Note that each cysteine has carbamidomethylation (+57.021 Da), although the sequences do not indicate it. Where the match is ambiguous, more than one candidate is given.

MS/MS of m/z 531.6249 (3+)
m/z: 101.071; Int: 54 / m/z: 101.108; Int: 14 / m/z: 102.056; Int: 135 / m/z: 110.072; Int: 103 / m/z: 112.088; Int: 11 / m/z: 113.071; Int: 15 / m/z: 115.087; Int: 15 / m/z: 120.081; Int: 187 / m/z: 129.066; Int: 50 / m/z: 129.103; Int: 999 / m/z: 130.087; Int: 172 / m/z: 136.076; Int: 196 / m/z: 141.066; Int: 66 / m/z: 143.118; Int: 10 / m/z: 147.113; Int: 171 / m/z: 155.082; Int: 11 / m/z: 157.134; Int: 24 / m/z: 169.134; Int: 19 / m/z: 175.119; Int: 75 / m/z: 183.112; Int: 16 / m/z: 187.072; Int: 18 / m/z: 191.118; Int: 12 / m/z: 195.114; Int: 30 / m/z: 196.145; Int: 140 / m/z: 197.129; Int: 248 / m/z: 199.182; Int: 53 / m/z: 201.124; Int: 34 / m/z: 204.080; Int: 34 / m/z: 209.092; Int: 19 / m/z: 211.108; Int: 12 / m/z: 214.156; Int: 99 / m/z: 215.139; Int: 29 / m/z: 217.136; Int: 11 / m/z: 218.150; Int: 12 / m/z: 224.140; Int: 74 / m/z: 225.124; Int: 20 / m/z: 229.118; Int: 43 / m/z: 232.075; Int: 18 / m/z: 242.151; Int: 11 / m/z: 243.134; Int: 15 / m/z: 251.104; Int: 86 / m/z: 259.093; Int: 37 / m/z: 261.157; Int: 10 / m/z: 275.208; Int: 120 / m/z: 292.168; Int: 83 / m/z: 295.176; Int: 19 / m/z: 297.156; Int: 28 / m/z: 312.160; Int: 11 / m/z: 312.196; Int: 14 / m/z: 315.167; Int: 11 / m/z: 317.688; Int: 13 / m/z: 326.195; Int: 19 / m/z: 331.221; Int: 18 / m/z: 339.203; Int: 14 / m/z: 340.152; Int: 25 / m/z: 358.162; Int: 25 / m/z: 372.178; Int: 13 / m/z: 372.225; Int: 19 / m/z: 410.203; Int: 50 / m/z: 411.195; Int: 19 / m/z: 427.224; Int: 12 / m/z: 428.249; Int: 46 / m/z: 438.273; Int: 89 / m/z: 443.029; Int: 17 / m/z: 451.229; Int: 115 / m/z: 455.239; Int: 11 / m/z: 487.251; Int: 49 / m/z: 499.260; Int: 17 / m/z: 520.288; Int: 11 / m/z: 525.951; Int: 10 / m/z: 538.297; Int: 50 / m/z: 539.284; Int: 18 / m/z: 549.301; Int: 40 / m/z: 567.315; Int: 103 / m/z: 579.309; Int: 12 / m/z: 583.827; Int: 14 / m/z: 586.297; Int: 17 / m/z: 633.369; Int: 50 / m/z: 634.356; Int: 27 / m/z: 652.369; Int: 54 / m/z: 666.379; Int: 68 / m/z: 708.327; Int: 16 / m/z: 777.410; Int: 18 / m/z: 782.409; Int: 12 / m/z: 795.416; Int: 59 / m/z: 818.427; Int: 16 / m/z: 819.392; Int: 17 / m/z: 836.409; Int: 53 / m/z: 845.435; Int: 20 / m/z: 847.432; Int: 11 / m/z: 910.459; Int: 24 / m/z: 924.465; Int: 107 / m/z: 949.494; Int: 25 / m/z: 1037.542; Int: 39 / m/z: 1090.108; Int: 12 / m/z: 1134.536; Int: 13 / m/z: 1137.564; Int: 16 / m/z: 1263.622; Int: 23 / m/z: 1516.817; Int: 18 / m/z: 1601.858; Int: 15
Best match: QLADKLEEVEYKK, confident
PTMs: none
Elemental formula: C71H117N17O24
Mass error: +4.5 ppm
Matched intensity: 57%
Cleavages seen: 9 of 12
Neutral mass: 1591.853 Da
Order not fixed by the main ion series: Q1-L2, A3-K5
Marked peaks: a1 at 101.071 | immonium K at 101.108 | immonium E at 102.056 | y1-H2O at 129.103 | y1-NH3 at 130.087 | immonium Y at 136.076 | y1 at 147.113 | a2 at 214.156 | b2-H2O at 224.140 | b2-NH3 at 225.124 | b2 at 242.151 | y2 at 275.208 | b3-H2O at 295.176 | int ADK at 315.167 | b6-H2O²⁺ at 326.195 | int EEV-H2O at 340.152 | int EEV at 358.162 | int LEE at 372.178 | b4-H2O at 410.203 | b4-NH3 at 411.195 | int LADK at 428.249 | y3 at 438.273 | b8-H2O²⁺ at 455.239 | precursor-NH3³⁺ at 525.951 | b5-H2O at 538.297 | b5-NH3 at 539.284 | y4-H2O at 549.301 | y4 at 567.315 | b6-NH3 at 652.369 | y5 at 666.379 | y6-H2O at 777.410 | y6 at 795.416 | b8-NH3 at 910.459 | y7 at 924.465 | y8 at 1037.542 | b10-H2O at 1137.564

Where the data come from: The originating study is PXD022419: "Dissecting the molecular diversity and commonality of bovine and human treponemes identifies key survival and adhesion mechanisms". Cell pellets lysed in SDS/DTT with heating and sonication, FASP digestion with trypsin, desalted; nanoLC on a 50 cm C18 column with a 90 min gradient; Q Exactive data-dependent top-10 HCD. Recorded for this sample: material: cell pellet. Cleaved with trypsin. Mass spectrometer used: Q Exactive.